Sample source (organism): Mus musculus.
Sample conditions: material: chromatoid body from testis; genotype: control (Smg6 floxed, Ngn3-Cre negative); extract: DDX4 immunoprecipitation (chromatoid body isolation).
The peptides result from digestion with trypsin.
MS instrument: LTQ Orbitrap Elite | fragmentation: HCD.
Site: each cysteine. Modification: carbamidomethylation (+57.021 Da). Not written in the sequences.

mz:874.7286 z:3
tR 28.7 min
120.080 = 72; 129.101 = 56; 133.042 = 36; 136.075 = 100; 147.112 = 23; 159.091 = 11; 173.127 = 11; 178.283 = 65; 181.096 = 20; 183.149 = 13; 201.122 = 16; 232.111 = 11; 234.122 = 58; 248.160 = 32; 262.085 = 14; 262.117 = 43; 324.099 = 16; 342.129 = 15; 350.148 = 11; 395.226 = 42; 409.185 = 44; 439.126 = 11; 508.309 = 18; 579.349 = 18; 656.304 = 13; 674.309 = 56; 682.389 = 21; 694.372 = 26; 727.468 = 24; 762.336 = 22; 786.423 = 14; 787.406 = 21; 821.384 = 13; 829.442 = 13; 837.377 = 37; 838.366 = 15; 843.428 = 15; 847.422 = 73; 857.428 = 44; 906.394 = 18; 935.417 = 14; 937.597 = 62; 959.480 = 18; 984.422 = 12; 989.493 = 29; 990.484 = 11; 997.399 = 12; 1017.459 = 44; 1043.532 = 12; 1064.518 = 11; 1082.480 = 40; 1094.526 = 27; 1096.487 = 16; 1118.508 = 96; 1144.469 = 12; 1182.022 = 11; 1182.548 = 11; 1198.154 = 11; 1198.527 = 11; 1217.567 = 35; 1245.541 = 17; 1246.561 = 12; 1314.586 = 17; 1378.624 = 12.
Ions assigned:
m/z 147.112: y1 +K
m/z 248.160: y2 +T
m/z 395.226: y3 +F
m/z 508.309: y4 +L
m/z 579.349: y5 +A
m/z 694.372: y6 +D
m/z 857.428: y7 +Y
m/z 1017.459: y8 +C
m/z 1118.508: y9 +T
m/z 1217.567: y10 +V
m/z 262.117: b2 +NF
m/z 409.185: b3 +F
m/z 935.417: b8
m/z 1082.480: b9 +F
m/z 1245.541: b10 +Y
m/z 129.101: y1-H2O
m/z 762.336: y12-NH3 2+
m/z 234.122: a2
m/z 173.127: internal VT-CO
m/z 201.122: internal VT
m/z 262.085: internal TC
m/z 324.099: internal YC
m/z 439.126: internal CYD
m/z 674.309: internal PKDEGF
m/z 120.080: F immonium
m/z 133.042: C(cam) immonium
m/z 136.075: Y immonium
Putative peptide: NFFPKDEGFYCVTCYDALFTK, near certain
Modifications: only the fixed ones
Chemical formula: C122H168N26O35S2
Theoretical neutral mass: 2621.1607 Da
Precursor mass error: +1.3 ppm
Matched intensity: 58%
Bond coverage: 15 of 20
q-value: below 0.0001